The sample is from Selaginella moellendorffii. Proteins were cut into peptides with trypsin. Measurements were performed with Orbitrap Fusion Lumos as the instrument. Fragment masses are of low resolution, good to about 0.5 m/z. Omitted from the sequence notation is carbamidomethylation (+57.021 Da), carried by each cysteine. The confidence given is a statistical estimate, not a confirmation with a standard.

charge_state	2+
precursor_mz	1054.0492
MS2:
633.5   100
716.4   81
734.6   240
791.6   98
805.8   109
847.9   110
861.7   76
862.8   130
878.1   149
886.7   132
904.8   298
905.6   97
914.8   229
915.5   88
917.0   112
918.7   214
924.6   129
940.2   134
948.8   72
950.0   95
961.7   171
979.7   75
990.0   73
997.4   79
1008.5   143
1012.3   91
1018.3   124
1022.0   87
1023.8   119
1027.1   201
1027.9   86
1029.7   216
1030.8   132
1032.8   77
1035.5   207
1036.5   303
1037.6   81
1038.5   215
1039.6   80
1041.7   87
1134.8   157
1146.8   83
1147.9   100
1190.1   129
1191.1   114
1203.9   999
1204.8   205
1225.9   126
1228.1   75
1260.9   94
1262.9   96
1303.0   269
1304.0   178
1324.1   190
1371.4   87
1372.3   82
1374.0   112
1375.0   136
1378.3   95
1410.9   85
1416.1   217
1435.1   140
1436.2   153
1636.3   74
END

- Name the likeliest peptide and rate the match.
  LDVGSGYLVGVEAITGSDINK
Certainty: firm

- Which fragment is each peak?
  633.5 → y6
734.6 → y7
886.7 → b9-H2O
904.8 → b9
905.6 → b9 iso1
918.7 → y9
940.2 → y19^2+
961.7 → b10
1029.7 → y10-H2O
1030.8 → y10-H2O iso1
1032.8 → a11
1146.8 → y11
1203.9 → y12
1204.8 → y12 iso1
1260.9 → b13
1303.0 → y13
1304.0 → y13 iso1
1374.0 → b14
1416.1 → y14

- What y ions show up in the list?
  y6, y7, y9, y11, y12, y13, y14 and y19.

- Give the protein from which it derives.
  Jacalin-type lectin domain-containing protein (SELMODRAFT_417619, D8S316), residues 122 to 142.